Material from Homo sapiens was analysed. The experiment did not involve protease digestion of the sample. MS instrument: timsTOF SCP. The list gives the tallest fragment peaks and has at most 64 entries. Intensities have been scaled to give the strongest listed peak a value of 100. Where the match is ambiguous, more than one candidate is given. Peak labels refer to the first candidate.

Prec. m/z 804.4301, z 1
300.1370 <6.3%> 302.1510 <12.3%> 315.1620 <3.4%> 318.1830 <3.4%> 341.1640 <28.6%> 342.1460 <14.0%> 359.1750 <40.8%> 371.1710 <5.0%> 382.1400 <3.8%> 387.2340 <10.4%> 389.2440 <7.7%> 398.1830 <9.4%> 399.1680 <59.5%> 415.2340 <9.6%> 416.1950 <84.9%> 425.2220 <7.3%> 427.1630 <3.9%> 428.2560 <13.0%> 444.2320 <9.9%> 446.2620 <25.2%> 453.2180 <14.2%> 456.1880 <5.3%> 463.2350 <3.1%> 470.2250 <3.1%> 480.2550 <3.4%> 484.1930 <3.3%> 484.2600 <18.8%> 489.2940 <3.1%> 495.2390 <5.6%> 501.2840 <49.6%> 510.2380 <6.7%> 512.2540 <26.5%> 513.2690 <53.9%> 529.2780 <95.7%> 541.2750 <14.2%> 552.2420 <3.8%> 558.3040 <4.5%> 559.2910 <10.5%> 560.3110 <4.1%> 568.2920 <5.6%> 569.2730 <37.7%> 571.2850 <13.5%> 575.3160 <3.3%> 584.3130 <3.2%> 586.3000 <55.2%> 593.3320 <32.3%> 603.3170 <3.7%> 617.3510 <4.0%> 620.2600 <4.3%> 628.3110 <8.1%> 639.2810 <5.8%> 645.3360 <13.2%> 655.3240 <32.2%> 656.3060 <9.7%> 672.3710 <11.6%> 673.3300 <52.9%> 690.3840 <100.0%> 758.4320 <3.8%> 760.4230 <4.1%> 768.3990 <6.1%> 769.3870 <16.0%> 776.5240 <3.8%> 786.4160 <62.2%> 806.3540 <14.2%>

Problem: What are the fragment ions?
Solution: {"389.2440": "y4", "446.2620": "y5", "593.3320": "y6", "690.3840": "y7", "359.1750": "b3", "416.1950": "b4", "529.2780": "b5", "586.3000": "b6", "673.3300": "b7", "428.2560": "y5-H2O", "575.3160": "y6-H2O", "672.3710": "y7-H2O", "398.1830": "b4-H2O", "399.1680": "b4-NH3", "512.2540": "b5-NH3", "568.2920": "b6-H2O", "569.2730": "b6-NH3", "655.3240": "b7-H2O", "656.3060": "b7-NH3", "501.2840": "a5", "558.3040": "a6", "645.3360": "a7", "786.4160": "parent-H2O", "302.1510": "internal PFG", "315.1620": "internal GLGS", "318.1830": "internal FGL", "415.2340": "internal PFGL", "559.2910": "internal PFGLGS"}

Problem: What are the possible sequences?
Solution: NPFGLGSL (confidence 0.99)

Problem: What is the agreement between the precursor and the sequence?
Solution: Referenced to the computed m/z of 804.4250, the error is +6.3 ppm.

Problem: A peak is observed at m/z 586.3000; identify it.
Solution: m/z 586.3000 is labelled b6, which refers to the first 6 residues (NPFGLG), charge 1+.

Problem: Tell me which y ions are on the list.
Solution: y4, y5, y6 and y7.

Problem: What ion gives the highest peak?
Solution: The identity of the m/z 690.3840 peak is y7: the last 7 residues (PFGLGSL), charge 1+.